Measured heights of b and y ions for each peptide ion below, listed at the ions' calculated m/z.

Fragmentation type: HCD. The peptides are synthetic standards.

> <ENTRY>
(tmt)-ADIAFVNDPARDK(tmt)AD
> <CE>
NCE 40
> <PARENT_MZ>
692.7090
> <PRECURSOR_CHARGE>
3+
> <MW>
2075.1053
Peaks
(301.2073;0.05) b1
(416.2343;0.31) b2
(417.2375;0.06) y5(2+)
(452.7561;0.01) y6(2+)
(501.2825;1.00) y7(2+)
(529.3184;0.13) b3
(562.3398;0.08) y3
(600.3555;0.22) b4
(665.3516;0.01) y10(2+)
(677.3668;0.05) y4
(738.8859;0.01) y11(2+)
(747.4238;0.17) b5
(757.8937;0.02) b12(2+)
(774.4044;0.02) y12(2+)
(830.9464;0.04) y13(2+)
(888.4599;0.02) y14(2+)
(1001.5577;0.05) y7
(1075.5621;0.17) b8
$$$$

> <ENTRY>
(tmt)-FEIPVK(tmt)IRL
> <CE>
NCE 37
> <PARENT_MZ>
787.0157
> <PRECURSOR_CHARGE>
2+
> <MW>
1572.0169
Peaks
(288.2030;0.05) y2
(377.2386;0.26) b1
(401.2871;0.04) y3
(477.8367;0.09) y6(2+)
(506.2812;1.00) b2
(534.3787;0.07) y7(2+)
(586.8758;0.08) b6(2+)
(619.3653;0.44) b3
(643.4178;0.05) b7(2+)
(721.4684;0.25) b8(2+)
(758.5450;0.03) y4
(815.4865;0.05) b5
(954.6661;0.78) y6
(1067.7502;0.25) y7
(1196.7928;0.24) y8
(1285.8284;0.04) b7
$$$$

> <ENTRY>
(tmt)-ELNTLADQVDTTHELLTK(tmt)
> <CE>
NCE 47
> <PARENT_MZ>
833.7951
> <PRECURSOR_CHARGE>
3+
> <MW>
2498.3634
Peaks
(359.2128;1.00) b1
(376.2757;0.71) y1
(472.2969;0.52) b2
(477.3234;0.77) y2
(586.3398;0.81) b3
(590.4075;0.42) y3
(687.3875;0.99) b4
(703.4915;0.30) y4
(800.4716;0.37) b5
(832.5341;0.16) y5
(871.5087;0.20) b6
(969.5930;0.05) y6
(986.5356;0.38) b7
(1114.5941;0.12) b8
(1213.6626;0.02) b9
(1328.6896;0.04) b10
$$$$

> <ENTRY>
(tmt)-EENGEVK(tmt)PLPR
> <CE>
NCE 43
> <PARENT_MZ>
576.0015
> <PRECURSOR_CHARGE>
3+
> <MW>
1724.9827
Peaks
(175.1190;0.71) y1
(272.1717;0.59) y2
(359.2128;0.51) b1
(385.2558;0.07) y3
(420.2869;0.11) y5(2+)
(469.8211;0.29) y6(2+)
(482.3085;0.83) y4
(488.2554;0.40) b2
(534.3423;0.05) y7(2+)
(562.8531;0.11) y8(2+)
(602.2983;0.19) b3
(619.8746;0.17) y9(2+)
(622.8480;1.00) b7(2+)
(659.3198;0.30) b4
(671.3744;0.10) b8(2+)
(684.3959;0.22) y10(2+)
(727.9164;0.14) b9(2+)
(788.3624;0.76) b5
(839.5665;0.06) y5
(887.4308;0.25) b6
(938.6348;0.05) y6
(1124.6989;0.04) y8
(1238.7418;0.04) y9
(1341.7415;0.02) b8
(1367.7844;0.04) y10
$$$$

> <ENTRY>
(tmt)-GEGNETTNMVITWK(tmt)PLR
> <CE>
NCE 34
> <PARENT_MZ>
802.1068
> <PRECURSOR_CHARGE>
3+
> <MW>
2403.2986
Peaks
(175.1190;0.46) y1
(385.2558;0.77) y3
(416.2343;0.31) b2
(464.8001;0.23) y5(2+)
(473.2557;0.08) b3
(515.3240;0.31) y6(2+)
(571.8660;0.46) y7(2+)
(587.2986;0.38) b4
(621.4002;0.31) y8(2+)
(686.9205;0.31) y9(2+)
(716.3412;0.62) b5
(742.5137;0.31) y4
(743.9419;0.15) y10(2+)
(794.4658;0.15) y11(2+)
(817.3889;0.46) b6
(844.9896;0.23) y12(2+)
(918.4366;0.31) b7
(928.5930;0.46) y5
(995.0431;0.15) y15(2+)
(1010.5323;0.54) b14(2+)
(1029.6406;1.00) y6
(1032.4795;0.77) b8
(1115.6007;0.46) b16(2+)
(1142.7247;1.00) y7
(1163.5200;0.46) b9
(1241.7931;0.38) y8
(1262.5884;0.31) b10
(1375.6725;0.23) b11
(1486.8766;0.15) y10
$$$$

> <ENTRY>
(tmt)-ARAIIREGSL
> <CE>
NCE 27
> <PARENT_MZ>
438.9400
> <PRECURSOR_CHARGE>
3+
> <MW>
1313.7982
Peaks
(132.1019;0.87) y1
(219.1339;0.46) y2
(229.1579;1.00) b2(2+)
(264.6764;0.30) b3(2+)
(276.1554;0.04) y3
(301.2073;0.07) b1
(321.2184;0.09) b4(2+)
(337.6952;0.04) y6(2+)
(377.7605;0.13) b5(2+)
(394.2372;0.04) y7(2+)
(405.1980;0.02) y4
(455.8110;0.07) b6(2+)
(548.8431;0.04) b8(2+)
(561.2991;0.17) y5
(592.3591;0.04) b9(2+)
(674.3832;0.35) y6
(787.4672;0.13) y7
(858.5043;0.19) y8
$$$$

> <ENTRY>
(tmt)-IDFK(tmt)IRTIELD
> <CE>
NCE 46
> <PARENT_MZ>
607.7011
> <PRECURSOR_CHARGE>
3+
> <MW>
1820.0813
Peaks
(134.0448;0.17) y1
(247.1288;0.16) y2
(343.2543;0.34) b1
(458.2812;1.00) b2
(481.8074;0.85) b4(2+)
(538.3494;0.26) b5(2+)
(605.3496;0.09) b3
(616.4000;0.05) b6(2+)
(682.4109;0.11) y9(2+)
(739.9244;0.03) y10(2+)
(746.4043;0.04) y6
(787.9872;0.03) b9(2+)
(859.4883;0.04) y7
$$$$

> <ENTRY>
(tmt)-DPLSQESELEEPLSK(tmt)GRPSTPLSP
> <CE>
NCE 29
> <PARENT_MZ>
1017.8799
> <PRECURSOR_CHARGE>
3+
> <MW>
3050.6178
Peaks
(345.1971;1.00) b1
(783.4643;0.67) y13(2+)
(847.9855;0.17) y14(2+)
(1354.2212;0.33) y23(2+)
$$$$

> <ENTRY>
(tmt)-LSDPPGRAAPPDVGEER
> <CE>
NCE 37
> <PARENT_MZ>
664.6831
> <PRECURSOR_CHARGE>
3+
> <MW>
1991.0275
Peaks
(175.1190;0.11) y1
(304.1616;0.14) y2
(343.2543;0.05) b1
(430.2863;0.04) b2
(449.7169;0.02) y8(2+)
(545.3132;1.00) b3
(547.8114;0.01) b9(2+)
(589.2940;0.26) y5
(627.3153;0.01) y12(2+)
(642.3660;0.01) b4
(675.8417;0.02) y13(2+)
(702.3777;0.06) b12(2+)
(724.3680;0.60) y14(2+)
(801.3737;0.02) y7
(898.4265;0.06) y8
(969.4636;0.01) y9
(1040.5007;0.03) y10
$$$$